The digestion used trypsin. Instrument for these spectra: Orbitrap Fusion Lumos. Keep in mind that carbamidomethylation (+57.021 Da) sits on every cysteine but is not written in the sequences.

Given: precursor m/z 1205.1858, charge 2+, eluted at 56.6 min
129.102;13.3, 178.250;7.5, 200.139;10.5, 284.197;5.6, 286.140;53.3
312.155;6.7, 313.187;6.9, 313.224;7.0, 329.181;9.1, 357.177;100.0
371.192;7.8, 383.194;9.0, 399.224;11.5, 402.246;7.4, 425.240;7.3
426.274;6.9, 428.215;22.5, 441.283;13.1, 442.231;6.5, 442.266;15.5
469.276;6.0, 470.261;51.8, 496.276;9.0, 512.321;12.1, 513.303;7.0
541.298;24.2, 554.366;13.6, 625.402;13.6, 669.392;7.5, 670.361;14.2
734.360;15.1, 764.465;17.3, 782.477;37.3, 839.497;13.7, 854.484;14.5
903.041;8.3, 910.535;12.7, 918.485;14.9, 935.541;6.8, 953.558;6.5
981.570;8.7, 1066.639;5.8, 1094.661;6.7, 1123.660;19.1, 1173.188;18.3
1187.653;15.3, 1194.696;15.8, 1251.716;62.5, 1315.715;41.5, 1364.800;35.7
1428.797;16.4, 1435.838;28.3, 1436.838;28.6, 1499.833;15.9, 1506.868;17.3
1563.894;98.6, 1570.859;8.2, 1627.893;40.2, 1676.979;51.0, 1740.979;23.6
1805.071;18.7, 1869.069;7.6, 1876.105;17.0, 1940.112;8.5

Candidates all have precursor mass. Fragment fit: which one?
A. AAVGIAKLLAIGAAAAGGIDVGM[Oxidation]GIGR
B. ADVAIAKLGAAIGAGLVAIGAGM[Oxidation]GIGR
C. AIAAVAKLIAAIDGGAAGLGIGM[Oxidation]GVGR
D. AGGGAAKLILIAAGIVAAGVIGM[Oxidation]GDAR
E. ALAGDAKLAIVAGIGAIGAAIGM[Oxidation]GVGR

The answer is B, ADVAIAKLGAAIGAGLVAIGAGM[Oxidation]GIGR. Matches among the b and y ions: 1 for A, 22 for B, 2 for C, 0 for D and 4 for E.

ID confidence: confident, 99%
Peak labels: 402.246 y4; 734.360 y8; 918.485 y10; 1187.653 y13; 1315.715 y15; 1428.797 y16; 1499.833 y17; 1570.859 y18; 1627.893 y19; 1740.979 y20; 1869.069 y21; 1940.112 y22; 286.140 b3; 357.177 b4; 470.261 b5; 541.298 b6; 669.392 b7; 782.477 b8; 839.497 b9; 910.535 b10; 981.570 b11; 1094.661 b12; 670.361 y8-CH4SO; 854.484 y10-CH4SO; 953.558 y11-CH4SO; 1066.639 y12-CH4SO; 1123.660 y13-CH4SO; 1194.696 y14-CH4SO; 1251.716 y15-CH4SO; 1364.800 y16-CH4SO; 1435.838 y17-CH4SO; 1506.868 y18-CH4SO; 1563.894 y19-CH4SO; 1676.979 y20-CH4SO; 1805.071 y21-CH4SO; 1876.105 y22-CH4SO; 764.465 b8-H2O; 329.181 a4; 442.266 a5; 513.303 a6; 1173.188 prec-CH4SO^2+; 200.139 internal-AK; 284.197 internal-VAI; 313.187 internal-LGAA; 313.224 internal-IAK; 399.224 internal-DVAI; 1436.838 y17-CH4SO iso1